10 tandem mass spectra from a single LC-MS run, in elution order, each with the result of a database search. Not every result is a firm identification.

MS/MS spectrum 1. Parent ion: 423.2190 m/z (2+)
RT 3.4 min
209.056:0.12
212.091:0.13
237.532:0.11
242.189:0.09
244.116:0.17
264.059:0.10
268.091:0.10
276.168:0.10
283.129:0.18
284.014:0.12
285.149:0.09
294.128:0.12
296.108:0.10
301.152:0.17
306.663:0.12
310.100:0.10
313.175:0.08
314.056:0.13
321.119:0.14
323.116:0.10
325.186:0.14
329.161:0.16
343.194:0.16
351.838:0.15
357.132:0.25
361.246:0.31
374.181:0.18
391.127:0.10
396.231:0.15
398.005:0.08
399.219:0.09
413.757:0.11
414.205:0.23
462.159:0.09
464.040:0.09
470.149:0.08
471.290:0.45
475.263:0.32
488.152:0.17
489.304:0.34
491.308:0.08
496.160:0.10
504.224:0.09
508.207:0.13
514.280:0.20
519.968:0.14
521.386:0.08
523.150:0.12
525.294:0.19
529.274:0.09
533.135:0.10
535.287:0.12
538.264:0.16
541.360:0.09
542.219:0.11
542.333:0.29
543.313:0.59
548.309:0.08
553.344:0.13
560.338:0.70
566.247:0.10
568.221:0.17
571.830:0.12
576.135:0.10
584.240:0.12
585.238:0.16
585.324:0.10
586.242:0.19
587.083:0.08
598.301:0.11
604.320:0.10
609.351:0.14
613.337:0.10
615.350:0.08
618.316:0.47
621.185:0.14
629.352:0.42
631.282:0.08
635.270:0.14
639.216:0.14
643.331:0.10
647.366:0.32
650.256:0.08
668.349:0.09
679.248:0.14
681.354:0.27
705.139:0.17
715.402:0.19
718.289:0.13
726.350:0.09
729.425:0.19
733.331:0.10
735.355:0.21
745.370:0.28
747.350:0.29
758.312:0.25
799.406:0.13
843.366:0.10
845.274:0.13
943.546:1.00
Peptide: ES[-18.0106]SAQTIK
Confidence in the match: 35%
Other contenders: ESS[-18.0106]AQTIK (prob. 25%); E[-18.0106]SSAQTIK (prob. 25%)
Protein: Hypothetical lipoprotein (Fjoh_4673, A5FAT9)
Interpreted peaks for the leading candidate: 268.091 b3-H2O, 301.152 internal AQT, 325.186 internal QTI-H2O, 343.194 internal QTI, 361.246 y3, 471.290 y4-H2O, 489.304 y4, 542.333 y5-H2O, 543.313 y5-NH3, 560.338 y5, 586.242 b6, 629.352 y6-H2O, 647.366 y6

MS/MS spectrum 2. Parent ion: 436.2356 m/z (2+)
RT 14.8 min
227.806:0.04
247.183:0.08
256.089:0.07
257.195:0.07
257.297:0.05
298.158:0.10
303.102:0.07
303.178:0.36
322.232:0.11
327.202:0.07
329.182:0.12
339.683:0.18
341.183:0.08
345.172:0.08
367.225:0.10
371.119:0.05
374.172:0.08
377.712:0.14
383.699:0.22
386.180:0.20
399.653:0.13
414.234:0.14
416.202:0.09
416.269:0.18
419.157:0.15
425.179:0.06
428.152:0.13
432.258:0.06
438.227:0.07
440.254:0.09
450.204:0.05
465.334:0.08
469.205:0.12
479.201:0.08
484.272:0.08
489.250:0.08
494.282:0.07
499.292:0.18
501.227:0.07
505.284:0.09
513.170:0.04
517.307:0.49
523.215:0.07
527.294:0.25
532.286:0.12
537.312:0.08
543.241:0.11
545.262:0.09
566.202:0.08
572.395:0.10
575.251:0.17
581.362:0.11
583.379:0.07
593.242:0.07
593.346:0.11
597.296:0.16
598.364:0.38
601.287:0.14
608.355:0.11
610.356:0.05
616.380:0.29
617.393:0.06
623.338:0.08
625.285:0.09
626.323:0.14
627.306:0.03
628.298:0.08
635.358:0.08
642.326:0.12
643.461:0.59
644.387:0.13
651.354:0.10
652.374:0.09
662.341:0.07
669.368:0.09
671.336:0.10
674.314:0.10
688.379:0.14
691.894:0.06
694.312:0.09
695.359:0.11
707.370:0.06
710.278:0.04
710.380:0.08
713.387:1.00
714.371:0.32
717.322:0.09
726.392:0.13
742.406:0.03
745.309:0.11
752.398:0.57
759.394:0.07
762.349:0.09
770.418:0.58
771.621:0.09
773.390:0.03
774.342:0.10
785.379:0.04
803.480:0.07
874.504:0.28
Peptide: TGN[-17.0265]VTIGAR
Confidence in the match: 75%
Other contenders: none found
Interpreted peaks: 256.089 b3, 303.178 y3, 416.269 y4, 499.292 y5-H2O, 517.307 y5, 598.364 y6-H2O, 616.380 y6, 626.323 b7, 713.387 y7, 752.398 y8-H2O, 770.418 y8

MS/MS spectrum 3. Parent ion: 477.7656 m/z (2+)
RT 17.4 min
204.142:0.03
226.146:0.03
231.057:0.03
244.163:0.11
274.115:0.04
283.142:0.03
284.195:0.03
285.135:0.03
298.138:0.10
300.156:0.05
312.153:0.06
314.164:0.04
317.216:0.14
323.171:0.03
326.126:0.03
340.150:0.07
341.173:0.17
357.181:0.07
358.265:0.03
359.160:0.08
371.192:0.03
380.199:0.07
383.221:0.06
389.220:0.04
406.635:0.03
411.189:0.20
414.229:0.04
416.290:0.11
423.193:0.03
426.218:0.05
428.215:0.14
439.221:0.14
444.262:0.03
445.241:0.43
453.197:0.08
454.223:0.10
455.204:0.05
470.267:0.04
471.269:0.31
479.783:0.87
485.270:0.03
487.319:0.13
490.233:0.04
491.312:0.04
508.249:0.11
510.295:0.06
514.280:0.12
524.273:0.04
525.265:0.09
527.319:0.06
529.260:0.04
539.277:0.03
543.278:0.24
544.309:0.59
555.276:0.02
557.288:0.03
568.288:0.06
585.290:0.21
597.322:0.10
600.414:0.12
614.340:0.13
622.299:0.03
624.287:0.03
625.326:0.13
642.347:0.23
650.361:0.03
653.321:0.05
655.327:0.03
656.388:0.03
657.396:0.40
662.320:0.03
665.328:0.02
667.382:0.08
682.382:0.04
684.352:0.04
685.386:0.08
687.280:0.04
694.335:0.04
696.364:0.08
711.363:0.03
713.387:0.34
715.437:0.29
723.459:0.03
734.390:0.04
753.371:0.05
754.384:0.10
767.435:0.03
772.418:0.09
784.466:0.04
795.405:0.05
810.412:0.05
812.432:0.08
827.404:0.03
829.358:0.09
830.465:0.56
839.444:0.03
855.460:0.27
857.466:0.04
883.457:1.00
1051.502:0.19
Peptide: VT[-18.0106]DIVSNPK
Confidence in the match: 85%
Other contenders: none found
Theoretical neutral mass: 953.5182 Da; Residues whose order the peaks leave open: P8-K9
Interpreted peaks: 244.163 y2, 298.138 b3, 312.153 internal T[-18.0106]DI, 428.215 y4-NH3, 445.241 y4, 510.295 b5, 544.309 y5, 597.322 b6, 657.396 y6, 694.335 b7-NH3, 711.363 b7, 772.418 y7, 855.460 y8

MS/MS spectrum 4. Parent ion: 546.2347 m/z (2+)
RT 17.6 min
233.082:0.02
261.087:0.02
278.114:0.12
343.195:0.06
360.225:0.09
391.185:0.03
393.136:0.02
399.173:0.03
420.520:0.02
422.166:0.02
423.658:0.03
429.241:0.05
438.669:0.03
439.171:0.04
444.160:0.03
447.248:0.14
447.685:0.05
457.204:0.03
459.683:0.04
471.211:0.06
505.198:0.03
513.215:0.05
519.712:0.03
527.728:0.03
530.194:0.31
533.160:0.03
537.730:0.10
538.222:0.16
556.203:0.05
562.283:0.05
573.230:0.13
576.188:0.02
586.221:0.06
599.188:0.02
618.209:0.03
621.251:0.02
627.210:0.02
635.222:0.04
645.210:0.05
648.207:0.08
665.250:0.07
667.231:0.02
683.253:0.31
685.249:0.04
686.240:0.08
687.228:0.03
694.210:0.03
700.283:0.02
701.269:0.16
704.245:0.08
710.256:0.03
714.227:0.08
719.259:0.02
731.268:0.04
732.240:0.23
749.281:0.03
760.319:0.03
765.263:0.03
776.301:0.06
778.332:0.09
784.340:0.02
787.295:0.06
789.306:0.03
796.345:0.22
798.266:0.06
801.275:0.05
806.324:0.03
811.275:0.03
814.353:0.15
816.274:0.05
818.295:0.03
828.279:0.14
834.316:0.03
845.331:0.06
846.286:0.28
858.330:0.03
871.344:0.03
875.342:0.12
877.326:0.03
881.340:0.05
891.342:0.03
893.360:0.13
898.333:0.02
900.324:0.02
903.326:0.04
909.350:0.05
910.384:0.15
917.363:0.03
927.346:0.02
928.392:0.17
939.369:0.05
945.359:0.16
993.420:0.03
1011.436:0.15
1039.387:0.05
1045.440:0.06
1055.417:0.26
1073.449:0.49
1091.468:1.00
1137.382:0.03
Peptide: YNIDDSNVK with an aluminium ion in place of three protons (+23.958 Da) (unlocalised)
Confidence in the match: 90%
Other contenders: none found
Protein: Hypothetical lipoprotein (Fjoh_2342, A5FHF7)
Interpreted peaks: 261.087 b2-NH3, 278.114 b2, 343.195 y3-NH3, 360.225 y3, 562.283 y5, 645.210 b5, 683.253 y6-H2O, 701.269 y6, 704.245 a6, 714.227 b6-H2O, 732.240 b6, 796.345 y7-H2O, 814.353 y7, 818.295 a7, 828.279 b7-H2O, 846.286 b7, 910.384 y8-H2O, 917.363 a8, 927.346 b8-H2O, 928.392 y8, 945.359 b8

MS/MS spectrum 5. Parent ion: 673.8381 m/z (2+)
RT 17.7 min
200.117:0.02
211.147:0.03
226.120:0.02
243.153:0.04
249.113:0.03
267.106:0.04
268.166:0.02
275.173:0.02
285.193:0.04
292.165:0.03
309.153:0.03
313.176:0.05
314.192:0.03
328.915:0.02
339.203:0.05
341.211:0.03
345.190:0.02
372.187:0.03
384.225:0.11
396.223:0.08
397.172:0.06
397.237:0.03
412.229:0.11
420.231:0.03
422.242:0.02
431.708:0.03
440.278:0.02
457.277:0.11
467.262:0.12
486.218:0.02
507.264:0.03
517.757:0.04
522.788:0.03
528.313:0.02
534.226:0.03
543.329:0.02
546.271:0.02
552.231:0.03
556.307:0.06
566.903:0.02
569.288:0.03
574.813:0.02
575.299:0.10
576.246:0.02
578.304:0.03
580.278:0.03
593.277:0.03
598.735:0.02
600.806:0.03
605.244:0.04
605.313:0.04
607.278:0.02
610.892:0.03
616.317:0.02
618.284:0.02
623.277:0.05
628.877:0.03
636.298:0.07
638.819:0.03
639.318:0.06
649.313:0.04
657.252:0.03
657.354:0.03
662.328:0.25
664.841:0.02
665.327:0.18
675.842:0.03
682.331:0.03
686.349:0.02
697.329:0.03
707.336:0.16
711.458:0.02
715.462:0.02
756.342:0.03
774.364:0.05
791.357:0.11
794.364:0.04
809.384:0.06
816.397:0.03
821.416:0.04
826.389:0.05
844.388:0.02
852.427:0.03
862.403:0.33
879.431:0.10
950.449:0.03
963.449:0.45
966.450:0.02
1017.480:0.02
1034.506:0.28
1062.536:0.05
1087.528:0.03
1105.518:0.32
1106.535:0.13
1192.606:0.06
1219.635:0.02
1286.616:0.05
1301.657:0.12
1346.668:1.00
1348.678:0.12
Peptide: AGLAATAESYKQH
Confidence in the match: 99%
Other contenders: none found
Theoretical neutral mass: 1345.6626 Da; Residues whose order the peaks leave open: A1-L3, K11-H13
Interpreted peaks: 267.106 y2-NH3, 384.225 b5, 412.229 y3, 431.708 y7 2+, 467.262 b6-H2O, 517.757 y9 2+, 528.313 a7, 556.307 b7, 575.299 y4, 600.806 y11-H2O 2+, 662.328 y5, 664.841 parent-H2O 2+, 665.327 parent-NH3 2+, 791.357 y6, 844.388 y7-H2O, 862.403 y7, 963.449 y8, 1017.480 y9-NH3, 1034.506 y9, 1087.528 y10-H2O, 1105.518 y10, 1346.668 parent

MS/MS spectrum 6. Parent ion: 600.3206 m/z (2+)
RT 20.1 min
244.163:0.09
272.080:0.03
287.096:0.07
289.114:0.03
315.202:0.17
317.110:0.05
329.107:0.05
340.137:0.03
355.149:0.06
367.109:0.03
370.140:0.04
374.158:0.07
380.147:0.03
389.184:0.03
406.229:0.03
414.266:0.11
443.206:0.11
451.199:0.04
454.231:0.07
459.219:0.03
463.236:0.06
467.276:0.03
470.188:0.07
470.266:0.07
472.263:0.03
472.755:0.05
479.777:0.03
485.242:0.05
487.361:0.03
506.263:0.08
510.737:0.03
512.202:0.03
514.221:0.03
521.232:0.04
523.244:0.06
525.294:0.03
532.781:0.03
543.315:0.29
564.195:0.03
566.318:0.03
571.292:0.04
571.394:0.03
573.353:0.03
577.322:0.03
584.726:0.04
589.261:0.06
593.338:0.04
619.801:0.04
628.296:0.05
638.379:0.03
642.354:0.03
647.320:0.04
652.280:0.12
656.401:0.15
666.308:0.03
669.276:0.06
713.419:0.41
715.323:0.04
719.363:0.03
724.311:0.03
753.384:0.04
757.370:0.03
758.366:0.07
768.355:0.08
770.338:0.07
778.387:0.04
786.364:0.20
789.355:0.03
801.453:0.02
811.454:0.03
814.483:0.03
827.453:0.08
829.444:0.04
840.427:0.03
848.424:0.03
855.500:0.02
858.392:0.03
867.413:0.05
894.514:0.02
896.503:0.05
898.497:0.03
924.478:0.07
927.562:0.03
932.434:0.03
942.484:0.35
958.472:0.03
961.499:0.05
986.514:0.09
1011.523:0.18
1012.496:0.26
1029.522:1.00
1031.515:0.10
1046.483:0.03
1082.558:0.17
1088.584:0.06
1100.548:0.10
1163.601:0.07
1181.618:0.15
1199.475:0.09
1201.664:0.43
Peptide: VASNN[+0.9840]GIEVAPK
Confidence in the match: 50%
Other contenders: VASN[+0.9840]NGIEVAPK (prob. 45%)
Protein: Quinol:cytochrome c oxidoreductase pentaheme cytochrome subunit (SAMN05444388_101281, A0A1M6RBX4)
Interpreted peaks for the leading candidate: 244.163 y2, 287.096 internal NN[+0.9840]G, 315.202 y3, 317.110 internal SNN[+0.9840], 414.266 y4, 463.236 y9-NH3 2+, 470.188 b5-NH3, 506.263 y10-H2O 2+, 525.294 y5-H2O, 543.315 y5, 638.379 y6-H2O, 656.401 y6, 713.419 y7, 758.366 a8, 768.355 b8-H2O, 786.364 b8, 867.413 b9-H2O, 924.478 y9-H2O, 942.484 y9, 1011.523 y10-H2O, 1012.496 y10-NH3, 1029.522 y10, 1082.558 y11-H2O, 1100.548 y11

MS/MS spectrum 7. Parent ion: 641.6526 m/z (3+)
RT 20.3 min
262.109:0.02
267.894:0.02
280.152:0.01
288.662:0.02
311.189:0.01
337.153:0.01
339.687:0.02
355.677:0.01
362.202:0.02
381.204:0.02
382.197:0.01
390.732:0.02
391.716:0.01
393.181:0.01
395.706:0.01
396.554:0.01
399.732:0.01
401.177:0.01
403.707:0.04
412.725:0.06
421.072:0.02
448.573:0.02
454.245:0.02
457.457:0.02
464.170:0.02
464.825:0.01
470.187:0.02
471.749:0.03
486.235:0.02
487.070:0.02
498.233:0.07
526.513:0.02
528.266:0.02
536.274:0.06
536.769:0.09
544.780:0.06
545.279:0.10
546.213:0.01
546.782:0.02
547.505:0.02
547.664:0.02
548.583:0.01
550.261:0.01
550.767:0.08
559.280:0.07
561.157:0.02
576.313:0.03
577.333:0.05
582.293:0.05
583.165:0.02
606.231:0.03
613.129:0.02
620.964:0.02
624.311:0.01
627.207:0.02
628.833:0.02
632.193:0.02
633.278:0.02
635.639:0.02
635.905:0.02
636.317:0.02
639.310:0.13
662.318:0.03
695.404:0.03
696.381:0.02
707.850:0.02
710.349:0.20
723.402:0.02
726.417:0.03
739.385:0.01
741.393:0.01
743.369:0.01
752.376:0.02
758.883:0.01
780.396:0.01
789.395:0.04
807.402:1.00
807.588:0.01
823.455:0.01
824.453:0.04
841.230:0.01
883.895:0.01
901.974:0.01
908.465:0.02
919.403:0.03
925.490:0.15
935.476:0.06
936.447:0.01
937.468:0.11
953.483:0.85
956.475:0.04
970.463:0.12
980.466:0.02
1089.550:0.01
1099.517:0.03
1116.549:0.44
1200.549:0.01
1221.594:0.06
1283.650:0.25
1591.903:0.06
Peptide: RAK[+57.0215]YFTEYPAGSGQYK
Confidence in the match: 60%
Other contenders: [+57.0215]-RAKYFTEYPAGSGQYK (prob. 10%)
Interpreted peaks for the leading candidate: 280.152 b4-NH3 2+, 288.662 b4 2+, 355.677 y7 2+, 362.202 b5 2+, 412.725 b6 2+, 498.233 internal PAGSGQ, 550.261 y10 2+, 582.293 y5, 635.639 parent-H2O 3+, 639.310 y6, 662.318 b11-H2O 2+, 695.404 a5, 710.349 y7, 723.402 b5, 743.369 b13 2+, 789.395 y8-H2O, 807.402 y8, 824.453 b6, 925.490 a7, 935.476 b7-H2O, 936.447 b7-NH3, 953.483 b7, 970.463 y9, 1099.517 y10, 1116.549 b8, 1200.549 y11

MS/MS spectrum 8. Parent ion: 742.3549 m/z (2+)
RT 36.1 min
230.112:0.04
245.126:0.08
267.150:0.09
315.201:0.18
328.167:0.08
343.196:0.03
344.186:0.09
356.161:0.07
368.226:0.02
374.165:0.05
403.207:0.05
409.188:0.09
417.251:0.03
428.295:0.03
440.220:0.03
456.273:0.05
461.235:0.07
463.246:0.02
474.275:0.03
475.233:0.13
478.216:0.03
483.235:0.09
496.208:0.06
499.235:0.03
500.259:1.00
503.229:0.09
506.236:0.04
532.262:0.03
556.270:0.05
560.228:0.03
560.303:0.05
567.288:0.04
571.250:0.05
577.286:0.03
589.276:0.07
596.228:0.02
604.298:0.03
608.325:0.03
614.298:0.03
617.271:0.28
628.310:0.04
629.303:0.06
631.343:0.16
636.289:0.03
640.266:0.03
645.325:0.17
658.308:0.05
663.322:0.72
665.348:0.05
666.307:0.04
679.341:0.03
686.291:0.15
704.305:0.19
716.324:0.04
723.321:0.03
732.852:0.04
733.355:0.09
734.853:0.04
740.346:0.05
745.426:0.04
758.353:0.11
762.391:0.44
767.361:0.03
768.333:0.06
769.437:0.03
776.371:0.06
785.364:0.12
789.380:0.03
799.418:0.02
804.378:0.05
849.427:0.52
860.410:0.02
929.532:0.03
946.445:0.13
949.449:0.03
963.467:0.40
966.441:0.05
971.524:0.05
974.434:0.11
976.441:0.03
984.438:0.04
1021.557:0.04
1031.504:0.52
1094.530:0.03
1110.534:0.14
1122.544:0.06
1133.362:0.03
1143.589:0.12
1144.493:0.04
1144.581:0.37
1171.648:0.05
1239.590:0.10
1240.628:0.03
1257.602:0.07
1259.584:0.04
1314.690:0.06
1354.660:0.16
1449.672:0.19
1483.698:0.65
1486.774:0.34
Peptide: Q[+0.9840]PFFNSVYPNNR
Confidence in the match: 98%
Other contenders: none found
Theoretical neutral mass: 1482.6892 Da; Residues whose order the peaks leave open: N10-R12
Interpreted peaks: 356.161 b3-H2O, 403.207 y3, 409.188 internal FFN, 483.235 y4-NH3, 500.259 y4, 503.229 b4-H2O, 617.271 b5-H2O, 629.303 y10 2+, 663.322 y5, 704.305 b6-H2O, 733.355 parent-H2O 2+, 762.391 y6, 849.427 y7, 946.445 y8-NH3, 963.467 y8, 966.441 b8-H2O, 984.438 b8, 1110.534 y9, 1239.590 y10-H2O, 1257.602 y10, 1354.660 y11, 1483.698 parent

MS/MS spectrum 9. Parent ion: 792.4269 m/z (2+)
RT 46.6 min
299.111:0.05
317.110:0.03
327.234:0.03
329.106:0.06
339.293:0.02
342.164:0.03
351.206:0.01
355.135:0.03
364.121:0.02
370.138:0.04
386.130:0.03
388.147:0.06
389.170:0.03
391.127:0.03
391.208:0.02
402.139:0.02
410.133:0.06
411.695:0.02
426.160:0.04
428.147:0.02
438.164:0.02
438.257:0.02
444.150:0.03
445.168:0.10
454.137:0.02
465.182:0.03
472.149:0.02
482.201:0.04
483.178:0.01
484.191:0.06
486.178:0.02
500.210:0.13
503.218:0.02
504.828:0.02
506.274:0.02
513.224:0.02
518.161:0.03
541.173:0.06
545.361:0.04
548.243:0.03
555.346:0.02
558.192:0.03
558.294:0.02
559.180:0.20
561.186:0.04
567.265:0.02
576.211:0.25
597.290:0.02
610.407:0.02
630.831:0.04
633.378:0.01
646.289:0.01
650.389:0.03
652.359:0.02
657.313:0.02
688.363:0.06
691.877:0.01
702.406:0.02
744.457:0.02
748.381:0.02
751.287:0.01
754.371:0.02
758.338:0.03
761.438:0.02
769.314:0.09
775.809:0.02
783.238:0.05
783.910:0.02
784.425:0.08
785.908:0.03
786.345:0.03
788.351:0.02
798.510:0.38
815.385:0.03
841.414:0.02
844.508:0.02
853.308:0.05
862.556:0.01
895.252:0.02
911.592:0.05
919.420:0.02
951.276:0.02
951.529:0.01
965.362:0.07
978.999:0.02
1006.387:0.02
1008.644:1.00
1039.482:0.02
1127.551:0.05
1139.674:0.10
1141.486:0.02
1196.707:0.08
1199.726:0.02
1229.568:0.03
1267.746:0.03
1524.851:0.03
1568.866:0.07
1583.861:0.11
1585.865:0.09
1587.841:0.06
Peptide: SDNAGMPLPGVSVLVK
Confidence in the match: 90%
Other contenders: none found
Theoretical neutral mass: 1582.8389 Da; Residues whose order the peaks leave open: S1-N3, P9-V11, S12-K16
Interpreted peaks: 317.110 b3, 370.138 b4-H2O, 388.147 b4, 428.147 b5-NH3, 445.168 b5, 504.828 y10 2+, 545.361 y5, 558.192 b6-H2O, 559.180 b6-NH3, 576.211 b6, 769.314 b8-NH3, 783.910 parent-NH3 2+, 786.345 b8, 798.510 y8, 911.592 y9, 1008.644 y10, 1039.482 b11, 1139.674 y11, 1196.707 y12, 1267.746 y13

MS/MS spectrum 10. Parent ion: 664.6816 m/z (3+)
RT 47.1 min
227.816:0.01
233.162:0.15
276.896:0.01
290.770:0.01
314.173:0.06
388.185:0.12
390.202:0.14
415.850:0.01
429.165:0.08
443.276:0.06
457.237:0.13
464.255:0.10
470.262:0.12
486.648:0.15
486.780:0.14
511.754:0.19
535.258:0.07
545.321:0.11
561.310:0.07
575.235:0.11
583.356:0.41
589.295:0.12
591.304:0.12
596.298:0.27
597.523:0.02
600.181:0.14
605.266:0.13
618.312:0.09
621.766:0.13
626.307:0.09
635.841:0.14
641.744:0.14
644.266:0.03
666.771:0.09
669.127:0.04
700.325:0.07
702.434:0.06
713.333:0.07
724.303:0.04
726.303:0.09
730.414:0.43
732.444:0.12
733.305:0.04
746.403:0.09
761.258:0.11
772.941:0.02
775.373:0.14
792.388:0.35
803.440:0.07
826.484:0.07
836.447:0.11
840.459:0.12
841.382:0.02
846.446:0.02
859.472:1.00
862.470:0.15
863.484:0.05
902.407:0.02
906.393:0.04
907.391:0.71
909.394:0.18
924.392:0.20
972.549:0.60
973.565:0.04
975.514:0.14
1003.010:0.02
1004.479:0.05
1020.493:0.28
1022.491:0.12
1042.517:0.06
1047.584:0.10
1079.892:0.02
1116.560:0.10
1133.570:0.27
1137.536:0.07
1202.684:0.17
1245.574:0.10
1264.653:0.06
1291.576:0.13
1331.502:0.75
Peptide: no peptide assigned

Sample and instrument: Sample organism: Flavobacterium johnsoniae. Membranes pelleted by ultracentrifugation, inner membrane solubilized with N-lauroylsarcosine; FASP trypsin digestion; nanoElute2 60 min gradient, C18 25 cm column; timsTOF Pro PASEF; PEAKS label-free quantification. Digestion of the proteins employed trypsin. Spectrometer: timsTOF Pro.